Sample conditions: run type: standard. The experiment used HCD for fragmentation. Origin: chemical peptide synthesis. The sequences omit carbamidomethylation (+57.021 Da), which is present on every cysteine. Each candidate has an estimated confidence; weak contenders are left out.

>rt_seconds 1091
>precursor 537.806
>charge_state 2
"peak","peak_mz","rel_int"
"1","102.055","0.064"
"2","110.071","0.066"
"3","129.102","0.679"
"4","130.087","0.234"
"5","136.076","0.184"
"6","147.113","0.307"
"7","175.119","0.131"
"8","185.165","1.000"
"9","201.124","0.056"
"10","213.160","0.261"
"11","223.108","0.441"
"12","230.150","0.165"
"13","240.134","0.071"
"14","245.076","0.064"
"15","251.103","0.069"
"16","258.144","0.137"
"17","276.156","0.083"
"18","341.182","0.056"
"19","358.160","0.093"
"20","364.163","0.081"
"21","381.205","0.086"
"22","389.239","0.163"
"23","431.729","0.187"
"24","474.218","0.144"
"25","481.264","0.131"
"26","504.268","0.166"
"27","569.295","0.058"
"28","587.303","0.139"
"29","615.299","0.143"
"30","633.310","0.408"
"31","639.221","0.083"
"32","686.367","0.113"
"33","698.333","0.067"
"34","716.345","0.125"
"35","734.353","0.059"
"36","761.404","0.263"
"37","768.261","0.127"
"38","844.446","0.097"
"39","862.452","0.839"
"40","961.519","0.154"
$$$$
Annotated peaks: a2 at 185.165 | y7 at 862.452 | y1-H2O at 129.102 | y5 at 633.310 | y1 at 147.113 | y6 at 761.404 | b2 at 213.160 | y1-NH3 at 130.087 | y7^2 at 431.729 | y4 at 504.268 | TK internal at 230.150 | y3 at 389.239 | y8 at 961.519 | TKED internal at 474.218 | y5-H2O at 615.299 | y2-H2O at 258.144 | y8^2 at 481.264 | b6 at 686.367 | y7-H2O at 844.446 | EDL internal at 358.160 | y6^2 at 381.205 | y2 at 276.156 | immonium E at 102.055 | ED internal at 245.076 | VT internal at 201.124
Best candidate: IVTKEDLEK
Confidence: 99%
Modified residues: none
Chemical formula: C47H83N11O17
Intensity explained: 77%
Backbone bonds with an ion: 8 of 8
Stretches of unproven order: none